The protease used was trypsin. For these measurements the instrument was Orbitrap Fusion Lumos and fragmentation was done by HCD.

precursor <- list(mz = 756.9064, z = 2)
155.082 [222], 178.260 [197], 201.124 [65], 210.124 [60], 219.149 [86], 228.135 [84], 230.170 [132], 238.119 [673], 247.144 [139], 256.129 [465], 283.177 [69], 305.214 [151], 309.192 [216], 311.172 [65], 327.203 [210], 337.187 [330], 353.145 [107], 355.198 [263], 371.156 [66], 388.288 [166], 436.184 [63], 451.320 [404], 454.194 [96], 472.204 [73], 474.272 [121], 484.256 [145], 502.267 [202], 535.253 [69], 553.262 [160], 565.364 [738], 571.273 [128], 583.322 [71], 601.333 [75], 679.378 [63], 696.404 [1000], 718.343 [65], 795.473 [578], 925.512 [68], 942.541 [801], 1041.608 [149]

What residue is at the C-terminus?
K, that is, lysine.

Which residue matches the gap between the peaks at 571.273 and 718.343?
It works out to 147.070, which fits phenylalanine (F) (residue mass 147.068).

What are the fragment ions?
451.320 -> y_1, 565.364 -> y_2, 696.404 -> y_3, 795.473 -> y_4, 942.541 -> y_5, 1041.608 -> y_6, 371.156 -> b_4, 472.204 -> b_5, 571.273 -> b_6, 718.343 -> b_7, 679.378 -> y_3-NH3, 925.512 -> y_5-NH3, 353.145 -> b_4-H2O, 454.194 -> b_5-H2O, 553.262 -> b_6-H2O, 155.082 -> PG internal, 201.124 -> TV internal, 219.149 -> VF-CO internal, 238.119 -> PGT-H2O internal, 247.144 -> VF internal, 256.129 -> PGT internal, 355.198 -> PGTV internal, 502.267 -> PGTVF internal, 601.333 -> PGTVFV internal, 305.214 -> cleaved tag

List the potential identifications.
TDPGTVFVMNK[TMTpro]
Probability correct: 99%
Alternatives: -